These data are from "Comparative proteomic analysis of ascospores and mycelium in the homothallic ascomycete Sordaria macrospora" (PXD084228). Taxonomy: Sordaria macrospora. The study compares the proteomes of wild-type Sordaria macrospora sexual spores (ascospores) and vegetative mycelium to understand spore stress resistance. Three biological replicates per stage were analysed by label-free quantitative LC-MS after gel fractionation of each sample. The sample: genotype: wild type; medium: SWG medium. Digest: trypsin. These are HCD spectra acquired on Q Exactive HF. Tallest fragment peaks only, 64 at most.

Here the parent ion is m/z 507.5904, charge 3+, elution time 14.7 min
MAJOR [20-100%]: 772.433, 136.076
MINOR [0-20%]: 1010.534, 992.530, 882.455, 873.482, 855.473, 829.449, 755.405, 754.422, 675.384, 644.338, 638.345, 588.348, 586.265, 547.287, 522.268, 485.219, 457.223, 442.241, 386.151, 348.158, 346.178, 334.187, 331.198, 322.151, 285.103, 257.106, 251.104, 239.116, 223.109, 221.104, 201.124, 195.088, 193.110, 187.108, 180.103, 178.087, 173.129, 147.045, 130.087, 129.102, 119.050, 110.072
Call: YSIM[Oxidation]HTPSTRPSK (near certain)
Mods: oxidation on M4; Calculated monoisotopic mass: 1519.7453 Da; Mass error: +2.7 ppm; Cleavages seen: 7 of 12; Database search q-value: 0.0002; From protein: Acetyl-CoA hydrolase (SMACR_09176, A0A8S8ZFY2); Order taken from the database: Y1-S2, I3-M4, T9-R10, P11-K13
Identified fragments: imm(H) = 110.072, y1-H2O = 129.102, y1-NH3 = 130.087, imm(Y) = 136.076, SI-CO internal = 173.129, SI internal = 201.124, HT-H2O internal = 221.104, a2 = 223.109, HT internal = 239.116, b2 = 251.104, M[Oxidation]H-CO internal = 257.106, M[Oxidation]H internal = 285.103, y3 = 331.198, b3-H2O = 346.178, SIM[Oxidation] internal = 348.158, M[Oxidation]HT internal = 386.151, PSTR internal = 442.241, SIM[Oxidation]H internal = 485.219, y5 = 588.348, y6 = 675.384, y7-H2O = 754.422, y7-NH3 = 755.405, y7 = 772.433, y8-H2O = 855.473, y8 = 873.482, y9-H2O = 992.530, y9 = 1010.534